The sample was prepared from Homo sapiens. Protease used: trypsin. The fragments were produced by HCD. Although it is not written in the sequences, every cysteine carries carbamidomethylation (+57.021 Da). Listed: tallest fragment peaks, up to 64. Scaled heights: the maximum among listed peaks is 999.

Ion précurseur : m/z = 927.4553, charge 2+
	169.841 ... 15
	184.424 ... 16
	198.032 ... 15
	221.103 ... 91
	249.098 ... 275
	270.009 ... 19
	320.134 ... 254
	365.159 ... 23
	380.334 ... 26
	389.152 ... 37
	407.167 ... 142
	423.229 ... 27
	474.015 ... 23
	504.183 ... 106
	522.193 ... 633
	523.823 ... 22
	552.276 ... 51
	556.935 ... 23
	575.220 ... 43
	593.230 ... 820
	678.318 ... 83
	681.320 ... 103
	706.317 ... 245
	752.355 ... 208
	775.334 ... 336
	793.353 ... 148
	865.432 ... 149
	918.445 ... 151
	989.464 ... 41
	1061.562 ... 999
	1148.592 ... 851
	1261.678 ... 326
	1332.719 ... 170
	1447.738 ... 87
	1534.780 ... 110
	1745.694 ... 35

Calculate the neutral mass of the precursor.
1852.896 Da [(m/z − 1.00728) × 2].

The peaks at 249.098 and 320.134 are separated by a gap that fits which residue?
The observed gap, 71.036, agrees with the residue mass of alanine (A), 71.037.

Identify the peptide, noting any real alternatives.
(pyro)-QHASDALSPVLAEETFR (almost certain)

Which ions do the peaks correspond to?
221.103,a2
249.098,b2
320.134,b3
389.152,b4-18
407.167,b4
504.183,b5-18
522.193,b5
552.276,y4
575.220,b6-18
593.230,b6
678.318,a7
681.320,y5
706.317,b7
752.355,y6
775.334,b8-18
793.353,b8
865.432,y7
918.445,precursor-18(2+)
989.464,b10
1061.562,y9
1148.592,y10
1261.678,y11
1332.719,y12
1447.738,y13
1534.780,y14

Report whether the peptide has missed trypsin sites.
Missed cleavages: none.